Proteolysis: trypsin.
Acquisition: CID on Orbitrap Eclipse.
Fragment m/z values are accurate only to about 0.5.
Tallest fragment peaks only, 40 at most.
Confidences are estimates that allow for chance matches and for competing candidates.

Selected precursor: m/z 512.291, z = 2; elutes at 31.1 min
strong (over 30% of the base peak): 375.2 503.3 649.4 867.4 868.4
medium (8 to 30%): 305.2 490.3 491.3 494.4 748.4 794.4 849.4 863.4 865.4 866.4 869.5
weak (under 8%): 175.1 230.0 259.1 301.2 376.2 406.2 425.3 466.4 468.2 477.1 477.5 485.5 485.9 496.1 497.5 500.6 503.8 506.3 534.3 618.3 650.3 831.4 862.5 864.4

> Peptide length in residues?
A total of 7 residues.

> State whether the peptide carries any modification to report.
Yes, as follows: a TMTpro tag on the N-terminus.

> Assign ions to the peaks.
mz,ion
175.1,y1
375.2,y3
490.3,y4
618.3,y6
406.2,b1
534.3,b3
649.4,b4
748.4,b5
849.4,b6
259.1,y2-NH3
831.4,b6-H2O
506.3,a3
503.3,p-H2O 2+
376.2,y3 isotope
650.3,b4 isotope

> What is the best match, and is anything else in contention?
[TMTpro]-TGADVTR (confidence 98%)

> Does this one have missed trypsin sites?
Missed sites: 0.

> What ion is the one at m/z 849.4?
m/z 849.4: b6, the first 6 residues (TGADVT), charge 1+.

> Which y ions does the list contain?
y1, y3, y4 and y6.

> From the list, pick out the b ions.
b1, b3, b4, b5 and b6.